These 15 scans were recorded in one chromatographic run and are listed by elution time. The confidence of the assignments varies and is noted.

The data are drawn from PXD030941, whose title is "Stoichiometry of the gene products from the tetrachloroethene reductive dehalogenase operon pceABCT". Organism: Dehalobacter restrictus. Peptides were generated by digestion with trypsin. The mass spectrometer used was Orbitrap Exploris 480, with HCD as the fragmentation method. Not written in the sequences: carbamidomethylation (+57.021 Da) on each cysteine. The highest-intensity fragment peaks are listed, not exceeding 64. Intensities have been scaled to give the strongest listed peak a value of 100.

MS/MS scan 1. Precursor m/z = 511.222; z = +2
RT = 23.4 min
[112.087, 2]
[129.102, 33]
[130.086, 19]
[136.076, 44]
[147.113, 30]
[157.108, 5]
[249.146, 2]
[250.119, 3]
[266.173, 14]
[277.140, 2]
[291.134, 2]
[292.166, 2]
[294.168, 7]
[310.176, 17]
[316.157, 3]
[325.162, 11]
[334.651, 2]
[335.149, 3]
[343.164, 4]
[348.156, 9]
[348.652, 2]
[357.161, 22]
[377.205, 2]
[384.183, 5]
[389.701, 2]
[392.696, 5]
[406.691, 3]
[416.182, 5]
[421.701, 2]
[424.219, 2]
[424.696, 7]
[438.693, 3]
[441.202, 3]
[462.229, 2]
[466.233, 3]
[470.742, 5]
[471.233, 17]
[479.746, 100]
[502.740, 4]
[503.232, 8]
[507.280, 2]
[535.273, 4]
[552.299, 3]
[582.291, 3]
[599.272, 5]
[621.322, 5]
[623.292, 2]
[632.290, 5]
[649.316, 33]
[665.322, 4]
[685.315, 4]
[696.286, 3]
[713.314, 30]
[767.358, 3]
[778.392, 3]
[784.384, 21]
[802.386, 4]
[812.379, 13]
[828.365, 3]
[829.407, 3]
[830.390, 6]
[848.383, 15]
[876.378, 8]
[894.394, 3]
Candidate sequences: unknown
Seems to contain ions of: RHM[+15.9949]GTNYK (2+), giving y1 147.113, b2 294.168, y2 310.176, y3 424.219, b3 441.202, y5 582.291, b5 599.272, b6 713.314, b7 876.378

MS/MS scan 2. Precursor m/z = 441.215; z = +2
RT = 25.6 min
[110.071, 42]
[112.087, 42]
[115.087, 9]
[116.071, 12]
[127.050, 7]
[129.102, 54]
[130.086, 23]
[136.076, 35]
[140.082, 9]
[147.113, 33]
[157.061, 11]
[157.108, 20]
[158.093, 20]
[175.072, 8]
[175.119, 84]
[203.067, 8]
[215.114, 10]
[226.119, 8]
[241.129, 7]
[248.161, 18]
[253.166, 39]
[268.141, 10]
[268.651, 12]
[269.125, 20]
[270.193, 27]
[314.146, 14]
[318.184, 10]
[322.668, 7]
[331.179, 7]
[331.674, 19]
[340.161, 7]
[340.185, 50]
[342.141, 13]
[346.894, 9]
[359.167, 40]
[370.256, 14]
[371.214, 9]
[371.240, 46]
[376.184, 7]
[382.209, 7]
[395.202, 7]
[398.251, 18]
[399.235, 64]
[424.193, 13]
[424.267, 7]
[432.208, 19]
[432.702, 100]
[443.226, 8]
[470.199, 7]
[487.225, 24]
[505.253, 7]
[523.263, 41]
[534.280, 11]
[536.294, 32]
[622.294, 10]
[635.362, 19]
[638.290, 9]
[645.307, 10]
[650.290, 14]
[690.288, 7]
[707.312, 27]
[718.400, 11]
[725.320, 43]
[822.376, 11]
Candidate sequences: none found

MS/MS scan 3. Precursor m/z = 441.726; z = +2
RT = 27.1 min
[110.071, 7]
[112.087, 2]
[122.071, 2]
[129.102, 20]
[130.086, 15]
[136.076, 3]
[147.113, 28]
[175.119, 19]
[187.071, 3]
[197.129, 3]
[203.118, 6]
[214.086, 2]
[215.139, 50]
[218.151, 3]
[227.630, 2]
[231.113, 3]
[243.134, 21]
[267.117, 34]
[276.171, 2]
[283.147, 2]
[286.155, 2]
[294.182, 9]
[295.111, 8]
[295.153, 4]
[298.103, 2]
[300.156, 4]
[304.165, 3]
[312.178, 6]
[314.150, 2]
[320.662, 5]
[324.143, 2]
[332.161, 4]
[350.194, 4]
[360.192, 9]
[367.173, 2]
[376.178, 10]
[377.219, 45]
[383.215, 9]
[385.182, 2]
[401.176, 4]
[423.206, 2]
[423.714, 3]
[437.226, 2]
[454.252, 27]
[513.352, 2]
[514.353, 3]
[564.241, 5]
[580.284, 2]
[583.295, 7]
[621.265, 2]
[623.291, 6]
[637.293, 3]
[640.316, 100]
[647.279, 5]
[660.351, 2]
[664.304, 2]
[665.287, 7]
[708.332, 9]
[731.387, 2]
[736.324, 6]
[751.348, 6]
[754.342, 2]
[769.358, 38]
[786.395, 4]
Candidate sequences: {"LEGEAAHR": "98%"}
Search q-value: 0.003
Protein match: DNA ligase (ligA, A0A857DJJ1)
Residues: 416-423
Labelled peaks:
y6 640.316
a2 215.139
y7 769.358
y4 454.252
b2 243.134
y1 175.119
y7-H2O^2+ 376.178
y3 383.215
b7 708.332
y5 583.295
imm. H 110.071
y7-H2O 751.348
y6-NH3 623.291
y2 312.178
y6^2+ 320.662
y2-NH3 295.153
b3 300.156
internal-EG 187.071
y7^2+ 385.182
y4^2+ 227.630
y4-NH3 437.226
y5-H2O^2+ 283.147
imm. R-NH3 112.087
Probable second peptide in the scan: RDEYTAK (2+), giving y1 147.113, y2 218.151, b3 401.176, b4 564.241, b5 665.287, b6 736.324

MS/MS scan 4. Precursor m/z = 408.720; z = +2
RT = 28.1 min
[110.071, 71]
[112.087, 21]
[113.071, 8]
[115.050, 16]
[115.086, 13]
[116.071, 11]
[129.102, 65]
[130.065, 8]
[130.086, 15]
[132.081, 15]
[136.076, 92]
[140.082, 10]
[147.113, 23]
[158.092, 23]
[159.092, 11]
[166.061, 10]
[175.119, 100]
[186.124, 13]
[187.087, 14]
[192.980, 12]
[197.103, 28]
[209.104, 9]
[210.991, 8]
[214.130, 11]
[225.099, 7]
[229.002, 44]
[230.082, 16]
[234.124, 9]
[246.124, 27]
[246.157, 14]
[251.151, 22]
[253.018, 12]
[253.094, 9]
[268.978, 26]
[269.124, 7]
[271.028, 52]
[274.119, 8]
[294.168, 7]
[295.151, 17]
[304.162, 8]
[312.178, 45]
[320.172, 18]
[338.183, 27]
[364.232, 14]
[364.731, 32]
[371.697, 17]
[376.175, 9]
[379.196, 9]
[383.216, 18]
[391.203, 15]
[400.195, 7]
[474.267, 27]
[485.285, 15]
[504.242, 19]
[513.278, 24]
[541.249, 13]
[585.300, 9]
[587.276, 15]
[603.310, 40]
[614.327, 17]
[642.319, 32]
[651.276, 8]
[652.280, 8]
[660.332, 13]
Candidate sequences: {"GREGLER": "70%"}
Labelled peaks:
y1 175.119
y5 603.310
b6 642.319
b2-NH3 197.103
y4 474.267
b5 513.278
y1-NH3 158.092
imm. R-NH3 112.087
a6 614.327
y6-NH3^2+ 371.697
a5 485.285
b2 214.130
y5-H2O 585.300
y2 304.162
b4 400.195

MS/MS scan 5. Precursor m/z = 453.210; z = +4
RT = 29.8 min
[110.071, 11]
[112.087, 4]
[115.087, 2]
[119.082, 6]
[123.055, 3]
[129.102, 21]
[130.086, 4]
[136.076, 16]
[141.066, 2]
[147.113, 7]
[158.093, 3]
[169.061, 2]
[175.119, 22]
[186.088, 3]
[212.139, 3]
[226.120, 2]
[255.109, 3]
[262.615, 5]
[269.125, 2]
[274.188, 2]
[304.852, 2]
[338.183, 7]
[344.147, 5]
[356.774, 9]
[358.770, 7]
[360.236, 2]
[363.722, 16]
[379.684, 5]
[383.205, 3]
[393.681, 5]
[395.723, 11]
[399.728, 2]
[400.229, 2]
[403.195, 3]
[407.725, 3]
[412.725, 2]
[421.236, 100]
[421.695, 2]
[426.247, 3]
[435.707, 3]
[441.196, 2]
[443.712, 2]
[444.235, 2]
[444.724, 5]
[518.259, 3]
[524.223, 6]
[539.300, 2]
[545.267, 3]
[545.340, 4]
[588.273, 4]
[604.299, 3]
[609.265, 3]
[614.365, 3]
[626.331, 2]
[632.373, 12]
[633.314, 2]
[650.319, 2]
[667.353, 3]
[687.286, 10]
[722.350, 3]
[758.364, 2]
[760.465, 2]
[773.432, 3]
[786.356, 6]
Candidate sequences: no reliable match

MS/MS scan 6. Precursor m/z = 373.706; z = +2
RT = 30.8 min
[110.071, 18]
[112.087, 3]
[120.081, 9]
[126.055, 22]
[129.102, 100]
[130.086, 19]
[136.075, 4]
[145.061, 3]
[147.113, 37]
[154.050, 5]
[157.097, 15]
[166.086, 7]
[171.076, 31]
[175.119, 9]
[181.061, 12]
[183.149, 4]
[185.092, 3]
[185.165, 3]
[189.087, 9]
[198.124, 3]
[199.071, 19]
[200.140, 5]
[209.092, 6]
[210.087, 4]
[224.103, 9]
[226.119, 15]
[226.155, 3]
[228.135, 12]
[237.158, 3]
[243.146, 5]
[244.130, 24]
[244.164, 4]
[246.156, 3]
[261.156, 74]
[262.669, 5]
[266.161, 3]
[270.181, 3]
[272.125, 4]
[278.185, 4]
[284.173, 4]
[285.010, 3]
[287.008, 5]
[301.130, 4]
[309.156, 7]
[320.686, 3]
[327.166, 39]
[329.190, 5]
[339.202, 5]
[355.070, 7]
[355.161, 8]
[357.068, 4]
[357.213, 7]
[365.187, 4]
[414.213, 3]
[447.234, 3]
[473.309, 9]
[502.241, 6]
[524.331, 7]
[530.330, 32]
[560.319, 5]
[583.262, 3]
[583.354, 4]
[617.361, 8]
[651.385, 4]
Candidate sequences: {"ESGVINK": "85%"}
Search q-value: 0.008
Protein match: ATP synthase subunit beta (atpD, A0A857DMA9)
Residues: 199-205
Labelled peaks:
y1-H2O 129.102
y2 261.156
y1 147.113
y5 530.330
y2-NH3 244.130
b2-H2O 199.071
y1-NH3 130.086
y4 473.309
a2 189.087
y6 617.361
b4-H2O 355.161
y3-NH3 357.213
y2-H2O 243.146
internal-GVI 270.181
y4^2+ 237.158

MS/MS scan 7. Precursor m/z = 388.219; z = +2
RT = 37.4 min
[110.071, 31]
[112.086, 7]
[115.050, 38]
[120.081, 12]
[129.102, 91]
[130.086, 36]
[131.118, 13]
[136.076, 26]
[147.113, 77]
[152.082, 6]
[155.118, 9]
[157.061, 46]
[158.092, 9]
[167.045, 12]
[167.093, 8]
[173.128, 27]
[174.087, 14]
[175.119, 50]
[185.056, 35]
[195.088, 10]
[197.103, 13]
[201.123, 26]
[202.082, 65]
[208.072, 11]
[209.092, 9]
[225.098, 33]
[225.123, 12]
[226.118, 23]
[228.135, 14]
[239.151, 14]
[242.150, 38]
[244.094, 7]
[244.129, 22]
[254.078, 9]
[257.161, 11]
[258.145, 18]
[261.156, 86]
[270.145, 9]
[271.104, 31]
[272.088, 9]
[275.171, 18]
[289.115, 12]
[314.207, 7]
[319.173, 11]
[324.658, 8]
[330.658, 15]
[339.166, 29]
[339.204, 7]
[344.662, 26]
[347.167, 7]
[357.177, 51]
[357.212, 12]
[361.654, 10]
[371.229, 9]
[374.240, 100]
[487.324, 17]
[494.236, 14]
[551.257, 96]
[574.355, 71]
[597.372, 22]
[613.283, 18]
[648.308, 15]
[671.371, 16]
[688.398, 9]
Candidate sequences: {"SNSILNK": "98%"}
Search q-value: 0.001
Protein match: Ribosome maturation factor RimP (rimP, A0A857DHE4)
Residues: 2-8
Labelled peaks:
y3 374.240
y1-H2O 129.102
y2 261.156
y1 147.113
y5 574.355
b2 202.082
y1-NH3 130.086
b2-NH3 185.056
b3-H2O 271.104
y2-NH3 244.129
y4 487.324
y6-NH3 671.371
a2 174.087
b3 289.115
y3-NH3 357.212
b3-NH3 272.088
y6 688.398
internal-SIL 314.207

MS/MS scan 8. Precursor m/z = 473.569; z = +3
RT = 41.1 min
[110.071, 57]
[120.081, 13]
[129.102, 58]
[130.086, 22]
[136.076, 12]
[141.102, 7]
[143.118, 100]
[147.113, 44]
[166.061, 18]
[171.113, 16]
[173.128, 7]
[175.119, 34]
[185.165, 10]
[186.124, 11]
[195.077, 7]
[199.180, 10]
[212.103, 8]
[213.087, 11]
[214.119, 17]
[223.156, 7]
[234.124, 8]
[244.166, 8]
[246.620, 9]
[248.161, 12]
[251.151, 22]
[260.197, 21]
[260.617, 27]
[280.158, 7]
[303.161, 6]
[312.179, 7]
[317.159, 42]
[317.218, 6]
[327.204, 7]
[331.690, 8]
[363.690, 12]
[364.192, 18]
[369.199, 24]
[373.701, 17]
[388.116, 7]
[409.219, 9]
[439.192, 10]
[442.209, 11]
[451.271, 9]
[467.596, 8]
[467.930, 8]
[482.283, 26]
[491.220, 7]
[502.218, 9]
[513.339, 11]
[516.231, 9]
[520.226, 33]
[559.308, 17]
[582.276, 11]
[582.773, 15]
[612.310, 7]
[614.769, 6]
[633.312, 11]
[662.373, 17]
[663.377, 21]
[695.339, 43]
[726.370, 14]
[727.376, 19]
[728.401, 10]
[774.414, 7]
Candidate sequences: {"NKWDTTNPDVTK": "80%"}
Labelled peaks:
y1-H2O 129.102
y1 147.113
y1-NH3 130.086
y5 559.308
y2 248.161
y5^2+ 280.158

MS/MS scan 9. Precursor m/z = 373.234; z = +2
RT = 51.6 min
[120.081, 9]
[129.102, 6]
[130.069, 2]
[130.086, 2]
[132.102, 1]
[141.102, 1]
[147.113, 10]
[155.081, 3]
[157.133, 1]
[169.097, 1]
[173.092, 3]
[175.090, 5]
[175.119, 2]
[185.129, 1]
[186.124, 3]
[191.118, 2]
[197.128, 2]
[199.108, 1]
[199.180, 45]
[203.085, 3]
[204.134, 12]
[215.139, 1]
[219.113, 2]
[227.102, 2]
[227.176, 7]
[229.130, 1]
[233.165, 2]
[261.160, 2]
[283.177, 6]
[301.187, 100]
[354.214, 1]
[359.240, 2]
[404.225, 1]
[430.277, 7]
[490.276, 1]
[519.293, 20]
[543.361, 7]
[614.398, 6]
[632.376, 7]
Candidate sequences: {"IIFAPGK": "75%"}
Labelled peaks:
y3 301.187
a2 199.180
y5 519.293
y2 204.134
y1 147.113
imm. F 120.081
y6 632.376
b2 227.176
y1-H2O 129.102
y3-H2O 283.177
internal-PG 155.081
y2-H2O 186.124
y1-NH3 130.086
internal-IF 261.160
internal-FA-CO 191.118
internal-FA 219.113
internal-IF-CO 233.165
y4-H2O 354.214
internal-AP 169.097
internal-AP-CO 141.102

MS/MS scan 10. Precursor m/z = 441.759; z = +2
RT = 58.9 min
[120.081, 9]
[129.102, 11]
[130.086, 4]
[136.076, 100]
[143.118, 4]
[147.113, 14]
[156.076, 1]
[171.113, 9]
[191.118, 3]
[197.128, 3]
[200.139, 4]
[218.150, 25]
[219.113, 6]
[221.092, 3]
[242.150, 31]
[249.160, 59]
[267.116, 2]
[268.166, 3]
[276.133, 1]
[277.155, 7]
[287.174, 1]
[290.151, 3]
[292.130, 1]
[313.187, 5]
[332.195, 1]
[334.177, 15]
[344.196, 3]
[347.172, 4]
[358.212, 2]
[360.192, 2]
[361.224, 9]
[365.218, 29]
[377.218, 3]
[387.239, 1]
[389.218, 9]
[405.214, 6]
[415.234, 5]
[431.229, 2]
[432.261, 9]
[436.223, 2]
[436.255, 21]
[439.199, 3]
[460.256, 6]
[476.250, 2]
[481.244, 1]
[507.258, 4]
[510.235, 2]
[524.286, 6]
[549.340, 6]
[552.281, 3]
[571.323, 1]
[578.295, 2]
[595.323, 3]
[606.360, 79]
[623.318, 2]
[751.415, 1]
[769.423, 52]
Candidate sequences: {"IYGLAFAK": "99%"}
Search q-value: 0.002
Protein match: Threonine--tRNA ligase (thrS, A0A857DG65)
Residues: 217-224
Labelled peaks:
imm. Y 136.076
y6 606.360
a2 249.160
y7 769.423
internal-GLA 242.150
y3 365.218
y2 218.150
y4 436.255
b3 334.177
y1 147.113
y1-H2O 129.102
imm. F 120.081
internal-GL 171.113
internal-GLAF 389.218
b2 277.155
internal-YGLA 405.214
internal-AF 219.113
y5 549.340
y2-H2O 200.139
y1-NH3 130.086
internal-GL-CO 143.118
internal-YG 221.092
internal-AF-CO 191.118
internal-AFA 290.151
internal-LAF 332.195

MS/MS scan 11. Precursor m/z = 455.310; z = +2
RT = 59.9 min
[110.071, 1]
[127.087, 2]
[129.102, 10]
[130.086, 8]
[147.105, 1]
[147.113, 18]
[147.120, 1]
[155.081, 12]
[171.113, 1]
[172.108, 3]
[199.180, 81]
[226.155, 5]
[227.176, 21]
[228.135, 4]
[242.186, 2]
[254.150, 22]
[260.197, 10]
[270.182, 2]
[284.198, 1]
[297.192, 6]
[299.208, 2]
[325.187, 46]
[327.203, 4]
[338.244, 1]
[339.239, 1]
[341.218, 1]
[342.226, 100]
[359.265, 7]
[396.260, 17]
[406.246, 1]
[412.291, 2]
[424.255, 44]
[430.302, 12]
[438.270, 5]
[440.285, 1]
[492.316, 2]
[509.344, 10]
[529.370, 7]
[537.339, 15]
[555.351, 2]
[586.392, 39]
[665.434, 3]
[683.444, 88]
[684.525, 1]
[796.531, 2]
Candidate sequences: {"ILPGVAVLK": "99%"}
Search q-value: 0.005
Protein match: Phosphoglycerate kinase (pgk, A0A857DM69)
Residues: 384-392
Labelled peaks:
y7^2+ 342.226
y7 683.444
a2 199.180
internal-PGVA 325.187
internal-PGVAV 424.255
y6 586.392
internal-PGV 254.150
b2 227.176
y1 147.113
internal-PGVAVL 537.339
y4 430.302
internal-PG 155.081
y1-H2O 129.102
y2 260.197
y1-NH3 130.086
y3 359.265
y5 529.370
internal-GVAV 327.203
internal-GVA 228.135
y2-H2O 242.186
y8 796.531
internal-VAV 270.182
y4-H2O 412.291
internal-PG-CO 127.087
internal-AVL 284.198
internal-VA 171.113

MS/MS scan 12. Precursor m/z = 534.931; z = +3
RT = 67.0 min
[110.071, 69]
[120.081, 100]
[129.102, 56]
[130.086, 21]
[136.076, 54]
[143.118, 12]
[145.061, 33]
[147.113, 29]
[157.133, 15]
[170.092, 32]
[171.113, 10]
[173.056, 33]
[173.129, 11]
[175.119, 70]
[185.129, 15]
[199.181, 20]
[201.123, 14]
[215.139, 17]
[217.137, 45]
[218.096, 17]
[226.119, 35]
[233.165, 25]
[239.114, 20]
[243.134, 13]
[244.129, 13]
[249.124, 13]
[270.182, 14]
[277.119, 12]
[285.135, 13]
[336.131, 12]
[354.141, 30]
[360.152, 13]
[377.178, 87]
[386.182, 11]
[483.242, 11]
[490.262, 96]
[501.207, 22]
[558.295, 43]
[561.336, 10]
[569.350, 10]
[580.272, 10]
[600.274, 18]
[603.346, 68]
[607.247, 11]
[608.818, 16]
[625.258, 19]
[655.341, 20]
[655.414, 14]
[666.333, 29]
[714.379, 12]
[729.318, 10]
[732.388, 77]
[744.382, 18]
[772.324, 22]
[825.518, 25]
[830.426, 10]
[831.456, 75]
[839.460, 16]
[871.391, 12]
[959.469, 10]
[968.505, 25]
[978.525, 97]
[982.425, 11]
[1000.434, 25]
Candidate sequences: {"NMEFIEAIHELEK": "35%", "NMEFIEALHELEK": "35%"}
Labelled peaks (best match):
imm. F 120.081
imm. H 110.071
y1-H2O 129.102
y1 147.113
y8 968.505
y1-NH3 130.086
y5 655.341
a2 218.096
y7 839.460

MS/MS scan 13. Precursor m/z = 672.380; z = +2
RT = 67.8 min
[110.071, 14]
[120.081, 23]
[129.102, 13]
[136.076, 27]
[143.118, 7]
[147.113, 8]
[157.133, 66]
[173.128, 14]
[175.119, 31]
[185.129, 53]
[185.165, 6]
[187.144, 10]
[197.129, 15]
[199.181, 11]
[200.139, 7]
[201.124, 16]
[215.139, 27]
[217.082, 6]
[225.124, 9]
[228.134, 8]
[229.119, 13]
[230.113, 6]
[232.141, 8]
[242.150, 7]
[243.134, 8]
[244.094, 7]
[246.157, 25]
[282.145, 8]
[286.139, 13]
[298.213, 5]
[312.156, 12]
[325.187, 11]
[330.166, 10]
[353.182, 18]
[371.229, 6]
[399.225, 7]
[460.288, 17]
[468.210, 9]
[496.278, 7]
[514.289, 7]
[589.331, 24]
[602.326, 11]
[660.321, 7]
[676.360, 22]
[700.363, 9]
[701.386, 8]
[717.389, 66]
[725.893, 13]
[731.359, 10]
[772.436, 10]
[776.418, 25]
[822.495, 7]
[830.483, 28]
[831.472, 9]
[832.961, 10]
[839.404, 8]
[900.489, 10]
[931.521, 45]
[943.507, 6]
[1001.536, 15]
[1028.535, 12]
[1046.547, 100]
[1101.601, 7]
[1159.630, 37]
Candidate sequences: {"LALESIQQSLNK": "65%", "LLAESIQQSLNK": "10%"}
Labelled peaks (best match):
y9 1046.547
a2 157.133
y6 717.389
b2 185.129
y10 1159.630
internal-LE-CO 215.139
y5 589.331
internal-SI 201.124
internal-SI-CO 173.128
y1-H2O 129.102
y9-H2O 1028.535
internal-LES-H2O 312.156
internal-LES 330.166
y6-NH3 700.363
internal-LE-H2O 225.124
internal-LE 243.134
y1 147.113
internal-LN 228.134
internal-LN-CO 200.139
b5-H2O 496.278
b5 514.289
internal-IQ 242.150
internal-ES 217.082
b3 298.213

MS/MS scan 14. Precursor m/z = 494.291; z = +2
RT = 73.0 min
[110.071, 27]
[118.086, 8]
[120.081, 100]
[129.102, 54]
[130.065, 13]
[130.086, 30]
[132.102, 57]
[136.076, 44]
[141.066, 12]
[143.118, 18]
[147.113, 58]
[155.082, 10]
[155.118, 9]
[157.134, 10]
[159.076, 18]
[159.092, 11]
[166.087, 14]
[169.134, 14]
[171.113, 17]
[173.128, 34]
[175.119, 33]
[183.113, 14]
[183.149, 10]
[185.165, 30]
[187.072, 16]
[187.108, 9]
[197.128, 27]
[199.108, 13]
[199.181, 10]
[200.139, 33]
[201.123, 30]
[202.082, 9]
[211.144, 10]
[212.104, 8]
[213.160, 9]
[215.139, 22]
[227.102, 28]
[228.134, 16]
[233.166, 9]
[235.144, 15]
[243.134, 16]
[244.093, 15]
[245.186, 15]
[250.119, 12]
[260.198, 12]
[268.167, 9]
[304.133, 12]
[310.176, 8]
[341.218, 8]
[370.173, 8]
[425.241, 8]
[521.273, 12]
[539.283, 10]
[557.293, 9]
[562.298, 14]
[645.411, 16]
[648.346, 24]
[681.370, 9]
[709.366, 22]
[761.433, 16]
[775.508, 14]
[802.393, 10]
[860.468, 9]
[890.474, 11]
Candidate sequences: no reliable match

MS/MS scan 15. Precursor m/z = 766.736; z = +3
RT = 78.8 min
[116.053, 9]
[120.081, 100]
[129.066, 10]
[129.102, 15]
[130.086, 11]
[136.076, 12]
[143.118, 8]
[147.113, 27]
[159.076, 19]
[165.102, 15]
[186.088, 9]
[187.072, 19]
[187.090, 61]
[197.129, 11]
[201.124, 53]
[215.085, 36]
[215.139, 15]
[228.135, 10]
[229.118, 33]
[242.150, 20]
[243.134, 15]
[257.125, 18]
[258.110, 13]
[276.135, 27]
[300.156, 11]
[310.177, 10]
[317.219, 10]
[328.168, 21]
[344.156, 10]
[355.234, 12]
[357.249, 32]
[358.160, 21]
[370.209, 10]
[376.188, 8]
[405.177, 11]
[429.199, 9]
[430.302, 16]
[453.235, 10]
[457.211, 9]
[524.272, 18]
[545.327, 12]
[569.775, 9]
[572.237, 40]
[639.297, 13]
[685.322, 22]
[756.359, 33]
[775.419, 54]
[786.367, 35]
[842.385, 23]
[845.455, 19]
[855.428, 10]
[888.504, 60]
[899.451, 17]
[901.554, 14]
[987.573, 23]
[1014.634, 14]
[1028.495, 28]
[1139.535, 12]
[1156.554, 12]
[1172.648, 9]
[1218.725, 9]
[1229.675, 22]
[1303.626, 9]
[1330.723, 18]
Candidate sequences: {"GAQIILLQELFETPYFCQK": "30%"}
Labelled peaks:
imm. F 120.081
y12-H2O^2+ 786.367
y1 147.113
y6 842.385
b3 257.125
y14-H2O^2+ 899.451
y1-H2O 129.102
internal-QII 355.234
imm. Y 136.076
y1-NH3 130.086
b2 129.066
b4 370.209